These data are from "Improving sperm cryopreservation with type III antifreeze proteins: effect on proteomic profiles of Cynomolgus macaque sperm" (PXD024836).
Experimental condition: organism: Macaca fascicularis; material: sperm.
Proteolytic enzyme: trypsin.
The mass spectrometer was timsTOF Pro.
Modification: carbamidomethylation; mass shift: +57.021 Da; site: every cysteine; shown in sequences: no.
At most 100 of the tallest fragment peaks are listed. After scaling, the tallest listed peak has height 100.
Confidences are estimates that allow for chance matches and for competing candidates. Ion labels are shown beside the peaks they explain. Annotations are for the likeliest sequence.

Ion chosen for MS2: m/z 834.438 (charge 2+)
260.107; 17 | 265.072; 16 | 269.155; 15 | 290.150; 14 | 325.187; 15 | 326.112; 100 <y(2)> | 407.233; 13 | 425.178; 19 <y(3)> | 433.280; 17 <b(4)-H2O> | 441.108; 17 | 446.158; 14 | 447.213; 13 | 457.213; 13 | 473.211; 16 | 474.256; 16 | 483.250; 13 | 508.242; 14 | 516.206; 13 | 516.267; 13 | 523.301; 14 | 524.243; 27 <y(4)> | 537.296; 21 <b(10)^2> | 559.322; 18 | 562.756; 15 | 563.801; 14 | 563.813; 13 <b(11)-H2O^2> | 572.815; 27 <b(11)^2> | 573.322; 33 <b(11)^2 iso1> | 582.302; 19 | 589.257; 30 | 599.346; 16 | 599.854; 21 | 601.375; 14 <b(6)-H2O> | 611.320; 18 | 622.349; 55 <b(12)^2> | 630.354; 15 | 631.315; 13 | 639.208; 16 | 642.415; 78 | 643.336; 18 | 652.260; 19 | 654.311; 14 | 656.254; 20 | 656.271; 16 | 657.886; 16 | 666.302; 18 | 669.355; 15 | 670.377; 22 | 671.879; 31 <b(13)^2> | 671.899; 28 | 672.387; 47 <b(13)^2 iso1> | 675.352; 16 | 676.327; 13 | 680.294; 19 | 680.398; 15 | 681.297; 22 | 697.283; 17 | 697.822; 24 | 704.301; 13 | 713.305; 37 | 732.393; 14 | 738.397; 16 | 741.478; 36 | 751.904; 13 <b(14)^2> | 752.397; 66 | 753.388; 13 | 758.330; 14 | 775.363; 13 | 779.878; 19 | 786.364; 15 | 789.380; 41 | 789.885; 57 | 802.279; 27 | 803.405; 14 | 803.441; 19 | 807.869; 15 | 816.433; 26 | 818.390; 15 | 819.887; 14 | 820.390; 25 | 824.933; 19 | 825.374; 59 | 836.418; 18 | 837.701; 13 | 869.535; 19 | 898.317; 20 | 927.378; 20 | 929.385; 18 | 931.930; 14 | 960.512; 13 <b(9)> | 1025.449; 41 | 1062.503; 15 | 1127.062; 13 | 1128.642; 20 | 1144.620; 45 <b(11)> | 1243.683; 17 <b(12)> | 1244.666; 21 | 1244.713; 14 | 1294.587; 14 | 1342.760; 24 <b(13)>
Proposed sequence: KPKPPAPEDLAVVCF [more likely than not]
Precursor neutral mass: 1666.861 Da